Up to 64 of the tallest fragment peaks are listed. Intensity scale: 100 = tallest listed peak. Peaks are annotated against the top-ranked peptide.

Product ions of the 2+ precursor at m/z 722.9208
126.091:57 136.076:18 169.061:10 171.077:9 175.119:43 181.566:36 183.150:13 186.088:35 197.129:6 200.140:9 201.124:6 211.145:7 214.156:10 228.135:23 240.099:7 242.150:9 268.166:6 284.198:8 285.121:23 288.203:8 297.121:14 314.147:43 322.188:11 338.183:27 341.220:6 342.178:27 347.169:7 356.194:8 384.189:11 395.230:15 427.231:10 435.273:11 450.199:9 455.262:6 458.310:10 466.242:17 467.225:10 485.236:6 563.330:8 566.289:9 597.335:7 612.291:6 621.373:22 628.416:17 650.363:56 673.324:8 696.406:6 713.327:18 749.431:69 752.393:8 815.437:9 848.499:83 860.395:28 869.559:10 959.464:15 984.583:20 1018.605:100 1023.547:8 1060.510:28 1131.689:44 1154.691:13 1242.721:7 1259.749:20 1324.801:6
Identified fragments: y1 +R = 175.119; y2 +F = 322.188; y3 +L = 435.273; y4 +Q = 563.330; y5 +S = 650.363; y6 +V = 749.431; y7 +V = 848.499; y8 +K[+42.0106] = 1018.605; y9 +I = 1131.689; y10 +Q = 1259.749; b2 +GQ = 186.088; b3 +Q = 314.147; b4 +I = 427.231; b5 +K[+42.0106] = 597.335; b6 +V = 696.406; y10-NH3 = 1242.721; y10-H2O^2+ = 621.373; b2-NH3 = 169.061; b3-NH3 = 297.121; QI-CO internal = 214.156; QI internal = 242.150; IK[+42.0106] internal = 284.198; immonium K(ac)-NH3 = 126.091
Peptide call: GQQIK[+42.0106]VVSQLFR
Chance of being right: 99%
Not ruled out: -
Mods: acetylation on K5 | Chemical formula: C65H109N19O18 | Mass error: +5.0 ppm | Intensity explained: 56% | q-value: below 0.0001 | Observed mass: 1443.827 Da | Order not shown by the fragments: G1-Q2

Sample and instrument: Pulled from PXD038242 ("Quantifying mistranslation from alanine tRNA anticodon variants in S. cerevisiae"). The sample was obtained from Saccharomyces cerevisiae. The sample: material: cells; medium: medium lacking leucine and uracil. Protease for the digest: trypsin. Precursors were fragmented using HCD; instrument: Orbitrap Eclipse.